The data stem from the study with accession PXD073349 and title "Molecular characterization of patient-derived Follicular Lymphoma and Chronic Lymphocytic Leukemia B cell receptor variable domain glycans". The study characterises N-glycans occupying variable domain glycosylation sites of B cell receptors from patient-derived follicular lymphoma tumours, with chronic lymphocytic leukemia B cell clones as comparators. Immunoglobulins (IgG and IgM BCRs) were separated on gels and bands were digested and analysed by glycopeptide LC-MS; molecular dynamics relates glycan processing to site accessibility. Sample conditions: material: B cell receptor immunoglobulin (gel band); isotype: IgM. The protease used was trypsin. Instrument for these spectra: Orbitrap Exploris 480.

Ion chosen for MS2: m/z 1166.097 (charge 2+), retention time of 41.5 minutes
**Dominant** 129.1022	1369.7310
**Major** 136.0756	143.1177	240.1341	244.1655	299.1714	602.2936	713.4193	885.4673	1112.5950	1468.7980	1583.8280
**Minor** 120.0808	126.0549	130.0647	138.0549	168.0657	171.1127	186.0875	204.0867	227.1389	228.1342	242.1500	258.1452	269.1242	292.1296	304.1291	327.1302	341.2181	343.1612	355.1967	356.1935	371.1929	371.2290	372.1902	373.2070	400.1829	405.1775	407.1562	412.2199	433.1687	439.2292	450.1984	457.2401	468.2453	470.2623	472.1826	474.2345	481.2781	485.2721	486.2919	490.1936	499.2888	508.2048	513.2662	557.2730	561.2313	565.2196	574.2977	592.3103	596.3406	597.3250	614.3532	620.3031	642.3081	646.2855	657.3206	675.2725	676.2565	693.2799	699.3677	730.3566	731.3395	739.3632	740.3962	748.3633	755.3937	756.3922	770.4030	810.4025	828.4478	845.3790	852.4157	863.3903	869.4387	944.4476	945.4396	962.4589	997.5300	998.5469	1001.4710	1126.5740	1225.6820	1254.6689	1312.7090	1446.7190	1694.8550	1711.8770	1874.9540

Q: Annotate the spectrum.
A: y2 (244.1655); y3 (373.2070); y4 (486.2919); y5 (614.3532); y6 (713.4193); y7 (828.4478); y8 (885.4673); y9 (998.5469); y10 (1112.5950); y11 (1225.6820); y12 (1312.7090); y13 (1369.7310); y14 (1468.7980); y15 (1583.8280); y16 (1711.8770); y17 (1874.9540); b2 (171.1127); b3 (299.1714); b4 (356.1935); b5 (457.2401); b6 (620.3031); b7 (748.3633); b8 (863.3903); b9 (962.4589); b14 (1446.7190); y2-NH3 (227.1389); y3-H2O (355.1967); y5-H2O (596.3406); y5-NH3 (597.3250); y16-NH3 (1694.8550); b5-H2O (439.2292); b6-H2O (602.2936); b7-H2O (730.3566); b7-NH3 (731.3395); b8-H2O (845.3790); b9-H2O (944.4476); b9-NH3 (945.4396); b10-H2O (1001.4710); a2 (143.1177); a6 (592.3103); int(QG) (186.0875); int(LN) (228.1342); int(EK-H2O) (240.1341); int(LQ) (242.1500); int(EK) (258.1452); int(YQ) (292.1296); int(LNI) (341.2181); int(QDV) (343.1612); int(QLE) (371.1929); int(LEK) (371.2290); int(GSLN) (372.1902); int(QDVG) (400.1829); int(YQD) (407.1562); int(QGTY) (450.1984); int(VQLE) (470.2623); int(QLEK) (499.2888); int(TYQD) (508.2048); imm Y (136.0756)

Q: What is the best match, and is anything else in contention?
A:
1) GLQGTYQDVGSLNIGDVQLEKP | confident

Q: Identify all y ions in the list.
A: y2, y3, y4, y5, y6, y7, y8, y9, y10, y11, y12, y13, y14, y15, y16 and y17.

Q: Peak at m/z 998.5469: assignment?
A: The ion at m/z 998.5469 is y9, corresponding to the last 9 residues (IGDVQLEKP), charge 1+.

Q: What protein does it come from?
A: B-cell antigen receptor complex-associated protein alpha chain (CD79A, P11912), residues 205 to 226.

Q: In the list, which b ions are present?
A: b2, b3, b4, b5, b6, b7, b8, b9 and b14.